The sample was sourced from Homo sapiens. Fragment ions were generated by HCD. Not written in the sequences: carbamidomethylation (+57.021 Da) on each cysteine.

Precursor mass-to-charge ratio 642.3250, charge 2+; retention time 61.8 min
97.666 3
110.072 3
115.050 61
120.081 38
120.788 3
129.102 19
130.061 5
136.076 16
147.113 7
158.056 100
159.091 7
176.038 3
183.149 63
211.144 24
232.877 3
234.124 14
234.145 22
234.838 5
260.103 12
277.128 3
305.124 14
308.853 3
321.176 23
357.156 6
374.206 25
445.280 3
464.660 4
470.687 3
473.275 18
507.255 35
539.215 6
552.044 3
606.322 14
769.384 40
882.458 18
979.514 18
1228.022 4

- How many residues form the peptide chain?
  The peptide is 10 residues long.

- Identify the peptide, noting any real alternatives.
  (+43.01)-NFPIYVWSSK [confident, 99%]

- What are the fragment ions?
  158.056 (b1+) | 183.149 (internal-PI-CO) | 769.384 (y6+) | 120.081 (F immonium) | 507.255 (y4+) | 374.206 (internal-PIY) | 211.144 (internal-PI) | 321.176 (y3+) | 234.145 (y2+) | 129.102 (y1-H2O+) | 882.458 (y7+) | 473.275 (internal-PIYV) | 979.514 (y8+) | 136.076 (Y immonium) | 305.124 (b2+) | 606.322 (y5+) | 147.113 (y1+) | 159.091 (W immonium) | 130.061 (a1+) | 277.128 (a2+)

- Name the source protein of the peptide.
  Endoplasmin (HSP90B1, P14625), residues 276 to 285.

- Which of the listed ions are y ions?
  y1, y2, y3, y4, y5, y6, y7 and y8.